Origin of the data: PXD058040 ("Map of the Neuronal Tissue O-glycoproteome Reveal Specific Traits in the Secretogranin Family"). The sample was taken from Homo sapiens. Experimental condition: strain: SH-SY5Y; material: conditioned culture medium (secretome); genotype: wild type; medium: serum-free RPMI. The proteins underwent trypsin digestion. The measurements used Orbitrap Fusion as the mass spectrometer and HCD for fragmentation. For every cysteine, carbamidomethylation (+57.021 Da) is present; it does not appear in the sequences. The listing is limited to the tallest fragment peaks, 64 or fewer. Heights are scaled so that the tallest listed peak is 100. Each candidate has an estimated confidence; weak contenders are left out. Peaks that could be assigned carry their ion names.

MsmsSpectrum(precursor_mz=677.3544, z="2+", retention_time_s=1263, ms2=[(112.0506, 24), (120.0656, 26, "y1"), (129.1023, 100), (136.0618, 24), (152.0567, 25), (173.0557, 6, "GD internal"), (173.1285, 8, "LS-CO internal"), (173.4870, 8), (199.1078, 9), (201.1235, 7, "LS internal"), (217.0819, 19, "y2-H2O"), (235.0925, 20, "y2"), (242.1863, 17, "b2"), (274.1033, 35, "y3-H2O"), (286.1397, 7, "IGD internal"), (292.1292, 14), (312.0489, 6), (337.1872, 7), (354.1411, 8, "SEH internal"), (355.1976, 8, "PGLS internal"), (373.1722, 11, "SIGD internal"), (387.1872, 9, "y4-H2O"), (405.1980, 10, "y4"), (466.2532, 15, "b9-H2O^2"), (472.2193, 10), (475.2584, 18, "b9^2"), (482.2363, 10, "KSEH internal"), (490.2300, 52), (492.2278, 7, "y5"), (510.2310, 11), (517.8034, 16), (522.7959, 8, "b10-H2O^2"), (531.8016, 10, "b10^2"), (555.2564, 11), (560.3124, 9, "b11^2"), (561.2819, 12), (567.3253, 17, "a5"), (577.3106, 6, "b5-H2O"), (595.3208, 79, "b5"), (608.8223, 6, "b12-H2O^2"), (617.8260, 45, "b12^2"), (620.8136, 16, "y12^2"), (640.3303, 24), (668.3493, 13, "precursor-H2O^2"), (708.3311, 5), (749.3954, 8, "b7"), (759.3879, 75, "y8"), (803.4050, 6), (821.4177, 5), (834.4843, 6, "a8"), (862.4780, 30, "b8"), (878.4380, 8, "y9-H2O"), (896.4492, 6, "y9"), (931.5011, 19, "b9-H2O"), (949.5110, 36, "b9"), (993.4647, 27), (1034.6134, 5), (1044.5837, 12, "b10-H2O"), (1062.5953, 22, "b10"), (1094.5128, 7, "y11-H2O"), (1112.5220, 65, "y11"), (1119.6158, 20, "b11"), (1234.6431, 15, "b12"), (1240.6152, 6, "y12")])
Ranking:
1. IKSEHPGLSIGDT 99%
Modifications: none | Chemical formula: C58H96N16O21 | Share of listed intensity explained: 66% | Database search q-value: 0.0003 | Species: Homo sapiens | Observed mass: 1352.694 Da | Order not shown by the fragments: S3-E4, P6-G7